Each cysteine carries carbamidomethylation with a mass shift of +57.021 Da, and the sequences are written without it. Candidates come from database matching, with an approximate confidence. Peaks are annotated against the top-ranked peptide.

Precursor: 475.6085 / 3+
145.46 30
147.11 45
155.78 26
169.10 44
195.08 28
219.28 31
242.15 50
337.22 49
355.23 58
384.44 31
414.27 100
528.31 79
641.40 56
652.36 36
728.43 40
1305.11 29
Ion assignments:
| m/z | ion |
|---|---|
| 147.11 | y(1) |
| 414.27 | y(4) |
| 528.31 | y(5) |
| 641.40 | y(6) |
| 728.43 | y(7) |
| 242.15 | b(2) |
| 355.23 | b(3) |
| 337.22 | b(3)-H2O |
| 169.10 | int. PA |
Assignment: QLLVQDSLNPAVK (very high, 99%)
Formula: C63H109N17O20
Calculated monoisotopic mass: 1423.8035 Da
Mass error: +0.1 ppm
Explained intensity: 71%
Bonds covered: 7 of 12
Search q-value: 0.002
Protein match: Integrin alpha-IIb (ITGA2B, P08514)
Organism: Homo sapiens
Observed mass: 1423.804 Da
Cleavage: one end was not made by the enzyme

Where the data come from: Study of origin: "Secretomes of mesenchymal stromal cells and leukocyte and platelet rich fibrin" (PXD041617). Organism of origin: Homo sapiens. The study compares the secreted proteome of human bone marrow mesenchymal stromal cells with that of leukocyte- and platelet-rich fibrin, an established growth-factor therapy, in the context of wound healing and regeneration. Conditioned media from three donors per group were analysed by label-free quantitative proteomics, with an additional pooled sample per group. The sample: material: L-PRF conditioned medium; extract: conditioned medium, 3 kDa ultrafiltration. Protein digestion was performed with trypsin. The peptide ions were fragmented by HCD; the mass spectrometer was LTQ Orbitrap Elite.